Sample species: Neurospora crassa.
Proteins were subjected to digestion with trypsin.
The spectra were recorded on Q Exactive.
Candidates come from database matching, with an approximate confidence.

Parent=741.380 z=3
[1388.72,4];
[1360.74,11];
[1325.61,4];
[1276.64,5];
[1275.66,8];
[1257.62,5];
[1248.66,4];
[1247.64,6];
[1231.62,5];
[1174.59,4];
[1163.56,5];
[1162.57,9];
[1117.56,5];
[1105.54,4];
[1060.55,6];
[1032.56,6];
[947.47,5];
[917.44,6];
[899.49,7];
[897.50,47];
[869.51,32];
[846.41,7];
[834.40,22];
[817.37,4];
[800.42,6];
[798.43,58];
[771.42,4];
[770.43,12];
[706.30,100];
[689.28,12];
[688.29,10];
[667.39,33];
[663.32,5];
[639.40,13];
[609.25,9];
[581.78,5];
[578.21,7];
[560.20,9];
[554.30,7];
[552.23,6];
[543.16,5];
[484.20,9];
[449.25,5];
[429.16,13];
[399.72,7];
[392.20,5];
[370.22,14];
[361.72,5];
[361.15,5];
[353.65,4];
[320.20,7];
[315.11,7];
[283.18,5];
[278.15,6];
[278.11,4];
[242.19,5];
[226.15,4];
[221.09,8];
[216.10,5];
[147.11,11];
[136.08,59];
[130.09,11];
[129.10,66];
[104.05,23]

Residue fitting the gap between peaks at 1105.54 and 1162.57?
Subtraction gives 57.03, which matches the residue mass of glycine (G) (57.02).

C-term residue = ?
Residue: lysine (K).

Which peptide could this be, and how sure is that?
VNRPSIMVYGGTIKPGC(cam)NMK
Chance of being right: 99%
Next best: n/a

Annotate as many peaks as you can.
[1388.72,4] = b13;
[1360.74,11] = a13;
[1325.61,4] = y12;
[1276.64,5] = ?;
[1275.66,8] = b12;
[1257.62,5] = b12-H2O;
[1248.66,4] = ?;
[1247.64,6] = ?;
[1231.62,5] = ?;
[1174.59,4] = b11;
[1163.56,5] = ?;
[1162.57,9] = y11;
[1117.56,5] = b10;
[1105.54,4] = y10;
[1060.55,6] = b9;
[1032.56,6] = ?;
[947.47,5] = y8;
[917.44,6] = ?;
[899.49,7] = ?;
[897.50,47] = b8;
[869.51,32] = a8;
[846.41,7] = ?;
[834.40,22] = y7;
[817.37,4] = y7-NH3;
[800.42,6] = ?;
[798.43,58] = b7;
[771.42,4] = ?;
[770.43,12] = a7;
[706.30,100] = y6;
[689.28,12] = y6-NH3;
[688.29,10] = ?;
[667.39,33] = b6;
[663.32,5] = y12 2+;
[639.40,13] = a6;
[609.25,9] = y5;
[581.78,5] = y11 2+;
[578.21,7] = ?;
[560.20,9] = int(PGC(cam)NM);
[554.30,7] = b5;
[552.23,6] = y4;
[543.16,5] = ?;
[484.20,9] = ?;
[449.25,5] = b8 2+;
[429.16,13] = int(PGC(cam)N);
[399.72,7] = b7 2+;
[392.20,5] = y3;
[370.22,14] = b3;
[361.72,5] = ?;
[361.15,5] = ?;
[353.65,4] = y6 2+;
[320.20,7] = ?;
[315.11,7] = int(PGC(cam));
[283.18,5] = int(KPG);
[278.15,6] = y2;
[278.11,4] = int(YGG);
[242.19,5] = int(IK);
[226.15,4] = int(KP);
[221.09,8] = int(YG);
[216.10,5] = int(GGT);
[147.11,11] = y1;
[136.08,59] = Imm-Y;
[130.09,11] = y1-NH3;
[129.10,66] = y1-H2O;
[104.05,23] = Imm-M

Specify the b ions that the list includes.
b3, b5, b6, b7, b8, b9, b10, b11, b12 and b13.

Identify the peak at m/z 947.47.
The annotation at m/z 947.47 is y8, which stands for the last 8 residues (IKPGCNMK), charge 1+.

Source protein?
dihydroxy-acid dehydratase (NCU04579, Q1K658), residues 173 to 192.